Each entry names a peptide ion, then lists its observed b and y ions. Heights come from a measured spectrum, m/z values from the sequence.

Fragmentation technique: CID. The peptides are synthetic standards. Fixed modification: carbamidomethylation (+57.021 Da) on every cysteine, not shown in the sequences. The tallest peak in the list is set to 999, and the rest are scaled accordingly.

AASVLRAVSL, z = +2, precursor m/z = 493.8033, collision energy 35
-----
	219.134; 549 (y2)
	230.114; 20 (b3)
	318.202; 30 (y3)
	329.182; 30 (b4)
	379.250; 20 (y7^2)
	384.740; 80 (b8^2)
	389.239; 30 (y4)
	422.766; 100 (y8^2)
	428.256; 220 (b9^2)
	442.266; 40 (b5)
	458.285; 10 (y9^2)
	545.341; 110 (y5)
	598.367; 70 (b6)
	658.425; 210 (y6)
	669.404; 70 (b7)
	757.493; 40 (y7)
	768.473; 999 (b8)
	844.525; 120 (y8)
	855.505; 120 (b9)
-----

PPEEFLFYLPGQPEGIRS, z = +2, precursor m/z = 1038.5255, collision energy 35
-----
	324.155; 30 (b3)
	432.257; 50 (y4)
	453.198; 100 (b4)
	600.266; 70 (b5)
	658.352; 160 (y6)
	713.350; 90 (b6)
	786.410; 20 (y7)
	843.432; 50 (y8)
	860.419; 100 (b7)
	940.485; 999 (y9)
	941.473; 500 (y16^2)
	986.004; 70 (b17^2)
	989.999; 20 (y17^2)
	1023.482; 80 (b8)
	1053.569; 230 (y10)
	1136.566; 260 (b9)
	1216.632; 280 (y11)
	1363.700; 240 (y12)
	1418.699; 50 (b12)
	1476.785; 80 (y13)
	1623.853; 40 (y14)
	1752.896; 10 (y15)
-----

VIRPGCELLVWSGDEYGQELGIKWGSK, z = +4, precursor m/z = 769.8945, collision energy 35
-----
	369.261; 20 (b3)
	406.708; 10 (b7^2)
	463.250; 120 (b8^2)
	509.290; 10 (y9^2)
	519.792; 300 (b9^2)
	556.274; 30 (y15^3)
	569.326; 390 (b10^2)
	585.285; 20 (y16^3)
	601.830; 40 (y11^2)
	605.341; 30 (y5)
	647.311; 260 (y17^3)
	662.366; 140 (b11^2)
	680.334; 170 (y18^3)
	683.366; 70 (b6)
	705.882; 500 (b12^2)
	718.029; 30 (y19^3)
	718.425; 30 (y6)
	734.392; 70 (b13^2)
	747.883; 40 (y13^2)
	755.723; 40 (y20^3)
	791.906; 20 (b14^2)
	798.737; 20 (y21^3)
	805.396; 90 (y14^2)
	812.408; 40 (b7)
	833.907; 839 (y15^2)
	856.427; 30 (b15^2)
	877.423; 639 (y16^2)
	888.530; 30 (y8)
	903.439; 50 (y24^3)
	925.492; 90 (b8)
	929.471; 20 (b24^3)
	937.959; 20 (b16^2)
	948.478; 20 (b25^3)
	955.473; 70 (y25^3)
	966.470; 20 (b17^2)
	970.463; 999 (y17^2)
	977.488; 40 (b26^3)
	1017.573; 10 (y9)
	1019.997; 410 (y18^2)
	1030.499; 10 (b18^2)
	1038.576; 100 (b9)
	1076.539; 90 (y19^2)
	1137.645; 100 (b10)
	1151.562; 10 (b20^2)
-----

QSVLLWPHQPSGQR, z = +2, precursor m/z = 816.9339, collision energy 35
-----
	315.166; 10 (b3)
	405.204; 20 (y7^2)
	428.250; 30 (b4)
	453.731; 30 (y8^2)
	541.334; 20 (b5)
	544.284; 240 (y5)
	545.296; 70 (b9^2)
	546.770; 30 (y9^2)
	603.312; 10 (y10^2)
	659.854; 30 (y11^2)
	665.849; 10 (b12^2)
	672.342; 70 (y6)
	709.389; 100 (y12^2)
	727.414; 70 (b6)
	729.878; 30 (b13^2)
	752.905; 40 (y13^2)
	809.401; 999 (y7)
	906.454; 779 (y8)
	961.525; 30 (b8)
	1089.584; 80 (b9)
	1092.533; 250 (y9)
	1205.617; 50 (y10)
	1318.702; 20 (y11)
	1458.749; 20 (b13)
-----

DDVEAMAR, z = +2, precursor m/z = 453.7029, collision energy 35
-----
	175.119; 50 (y1)
	231.061; 190 (b2)
	246.156; 140 (y2)
	330.130; 420 (b3)
	338.676; 230 (y6^2)
	377.197; 260 (y3)
	396.189; 20 (y7^2)
	448.234; 599 (y4)
	459.172; 20 (b4)
	530.209; 170 (b5)
	577.276; 999 (y5)
	661.250; 110 (b6)
	676.345; 380 (y6)
	732.287; 50 (b7)
-----